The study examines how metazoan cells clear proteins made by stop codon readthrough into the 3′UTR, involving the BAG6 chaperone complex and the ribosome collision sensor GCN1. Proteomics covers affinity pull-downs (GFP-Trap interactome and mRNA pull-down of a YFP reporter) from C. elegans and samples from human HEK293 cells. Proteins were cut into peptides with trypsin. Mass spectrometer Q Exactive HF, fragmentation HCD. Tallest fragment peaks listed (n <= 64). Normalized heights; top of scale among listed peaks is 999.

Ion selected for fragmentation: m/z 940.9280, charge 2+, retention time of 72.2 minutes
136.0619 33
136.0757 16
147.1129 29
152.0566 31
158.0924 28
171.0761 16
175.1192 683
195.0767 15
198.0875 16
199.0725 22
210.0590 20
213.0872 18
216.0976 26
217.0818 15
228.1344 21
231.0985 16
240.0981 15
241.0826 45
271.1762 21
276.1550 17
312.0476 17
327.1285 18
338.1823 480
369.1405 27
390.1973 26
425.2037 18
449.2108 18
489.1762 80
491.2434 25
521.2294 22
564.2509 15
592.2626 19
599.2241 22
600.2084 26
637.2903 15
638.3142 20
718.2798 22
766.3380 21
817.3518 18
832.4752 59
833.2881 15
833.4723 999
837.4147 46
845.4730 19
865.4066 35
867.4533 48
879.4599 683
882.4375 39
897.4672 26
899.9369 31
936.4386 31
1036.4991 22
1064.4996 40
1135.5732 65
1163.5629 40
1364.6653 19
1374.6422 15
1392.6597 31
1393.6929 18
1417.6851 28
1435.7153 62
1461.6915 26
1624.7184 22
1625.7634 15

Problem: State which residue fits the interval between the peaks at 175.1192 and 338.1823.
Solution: Subtraction gives 163.0631, which matches the residue mass of tyrosine (Y) (163.0633).

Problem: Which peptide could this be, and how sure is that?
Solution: EYRDTTVAGAVTQC(triox)YR [85%]; or other [15%]

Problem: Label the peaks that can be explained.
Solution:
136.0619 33 none
136.0757 16 imm(Y)
147.1129 29 none
152.0566 31 none
158.0924 28 y1-NH3
171.0761 16 none
175.1192 683 y1
195.0767 15 none
198.0875 16 none
199.0725 22 none
210.0590 20 none
213.0872 18 none
216.0976 26 none
217.0818 15 none
228.1344 21 VAG internal
231.0985 16 none
240.0981 15 none
241.0826 45 none
271.1762 21 none
276.1550 17 none
312.0476 17 none
327.1285 18 none
338.1823 480 y2
369.1405 27 none
390.1973 26 none
425.2037 18 none
449.2108 18 b3
489.1762 80 y3
491.2434 25 none
521.2294 22 none
564.2509 15 none
592.2626 19 none
599.2241 22 y4-H2O
600.2084 26 y4-NH3
637.2903 15 none
638.3142 20 none
718.2798 22 y5
766.3380 21 b6
817.3518 18 y6
832.4752 59 none
833.2881 15 none
833.4723 999 none
837.4147 46 a7
845.4730 19 none
865.4066 35 b7
867.4533 48 none
879.4599 683 none
882.4375 39 none
897.4672 26 none
899.9369 31 none
936.4386 31 b8
1036.4991 22 a10
1064.4996 40 b10
1135.5732 65 a11
1163.5629 40 b11
1364.6653 19 none
1374.6422 15 none
1392.6597 31 b13
1393.6929 18 none
1417.6851 28 none
1435.7153 62 none
1461.6915 26 none
1624.7184 22 none
1625.7634 15 none

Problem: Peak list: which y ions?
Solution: y1, y2, y3, y5 and y6.

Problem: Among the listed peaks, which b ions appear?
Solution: b3, b6, b7, b8, b10, b11 and b13.